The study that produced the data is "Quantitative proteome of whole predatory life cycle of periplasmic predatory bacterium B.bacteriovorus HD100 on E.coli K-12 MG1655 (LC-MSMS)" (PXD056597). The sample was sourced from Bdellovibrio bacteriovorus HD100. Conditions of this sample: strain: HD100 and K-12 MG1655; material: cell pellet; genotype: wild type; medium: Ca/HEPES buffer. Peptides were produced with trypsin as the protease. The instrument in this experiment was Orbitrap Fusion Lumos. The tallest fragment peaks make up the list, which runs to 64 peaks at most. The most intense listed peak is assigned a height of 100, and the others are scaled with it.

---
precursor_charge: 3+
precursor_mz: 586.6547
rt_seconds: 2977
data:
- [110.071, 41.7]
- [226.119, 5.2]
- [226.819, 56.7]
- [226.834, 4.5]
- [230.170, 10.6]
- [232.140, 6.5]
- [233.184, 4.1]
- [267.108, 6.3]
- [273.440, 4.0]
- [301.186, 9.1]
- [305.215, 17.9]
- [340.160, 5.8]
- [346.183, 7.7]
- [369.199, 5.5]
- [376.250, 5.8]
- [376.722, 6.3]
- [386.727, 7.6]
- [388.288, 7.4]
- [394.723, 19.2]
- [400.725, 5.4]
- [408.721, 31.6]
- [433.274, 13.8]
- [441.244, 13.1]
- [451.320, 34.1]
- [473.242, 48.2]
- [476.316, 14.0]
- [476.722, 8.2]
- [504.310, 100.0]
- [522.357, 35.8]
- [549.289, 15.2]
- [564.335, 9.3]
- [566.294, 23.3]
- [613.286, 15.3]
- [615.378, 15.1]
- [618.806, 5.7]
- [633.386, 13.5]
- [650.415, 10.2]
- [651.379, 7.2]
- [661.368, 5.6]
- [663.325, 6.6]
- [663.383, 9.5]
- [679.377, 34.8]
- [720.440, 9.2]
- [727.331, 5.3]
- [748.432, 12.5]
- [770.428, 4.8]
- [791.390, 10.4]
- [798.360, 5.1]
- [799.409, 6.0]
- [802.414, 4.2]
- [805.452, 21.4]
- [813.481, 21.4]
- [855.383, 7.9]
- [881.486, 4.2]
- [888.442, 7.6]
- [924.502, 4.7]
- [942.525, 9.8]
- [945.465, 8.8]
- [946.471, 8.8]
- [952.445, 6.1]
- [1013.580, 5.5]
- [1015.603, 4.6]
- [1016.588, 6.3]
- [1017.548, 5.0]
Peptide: (+304.21)-M(+15.99)NIHEYQAK(+304.21), possible; or (+304.21)-M(+15.99)NLHEYQAK(+304.21), possible
Measured neutral mass: 1756.942 Da
Interpreted peaks, assuming the first: Imm-H at 110.071, cleaved tag at 305.215, b4++ at 408.721, y1 at 451.320, b5++ at 473.242, y2 at 522.357, b2 at 566.294, b3-CH4SO at 615.378, b7++ at 618.806, y3-NH3 at 633.386, y3 at 650.415, a3 at 651.379, b3-H2O at 661.368, b3 at 679.377, b4-NH3 at 799.409, y4 at 813.481, y5-H2O at 924.502, y5 at 942.525